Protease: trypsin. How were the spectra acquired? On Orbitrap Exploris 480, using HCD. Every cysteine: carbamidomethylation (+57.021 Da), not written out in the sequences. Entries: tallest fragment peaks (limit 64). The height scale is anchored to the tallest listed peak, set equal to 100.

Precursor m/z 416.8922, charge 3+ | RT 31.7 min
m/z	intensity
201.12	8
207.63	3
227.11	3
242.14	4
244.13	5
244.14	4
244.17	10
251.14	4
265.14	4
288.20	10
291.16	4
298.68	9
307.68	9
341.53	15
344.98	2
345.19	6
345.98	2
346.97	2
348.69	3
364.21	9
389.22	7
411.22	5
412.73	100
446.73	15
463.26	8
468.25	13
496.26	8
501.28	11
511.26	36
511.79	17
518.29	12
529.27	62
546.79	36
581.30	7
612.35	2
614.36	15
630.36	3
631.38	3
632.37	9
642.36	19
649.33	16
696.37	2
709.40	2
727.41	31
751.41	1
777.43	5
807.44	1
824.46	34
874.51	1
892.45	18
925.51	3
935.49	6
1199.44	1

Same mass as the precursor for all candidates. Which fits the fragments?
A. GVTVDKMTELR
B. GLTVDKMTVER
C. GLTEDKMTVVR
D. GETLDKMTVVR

A, which is GVTVDKMTELR.

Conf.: very high, 99%
Fragment assignments:
288.20  y2
389.22  y6^2+
446.73  y7^2+
496.26  y8^2+
518.29  y4
546.79  y9^2+
649.33  y5
777.43  y6
892.45  y7
Likely also present: SRTPSLPTPPTREPK (4+), giving b2 244.14, y2 244.17, b3 345.19, b5 529.27, y5 630.36, b6 642.36, y6 727.41, y7 824.46, y8 925.51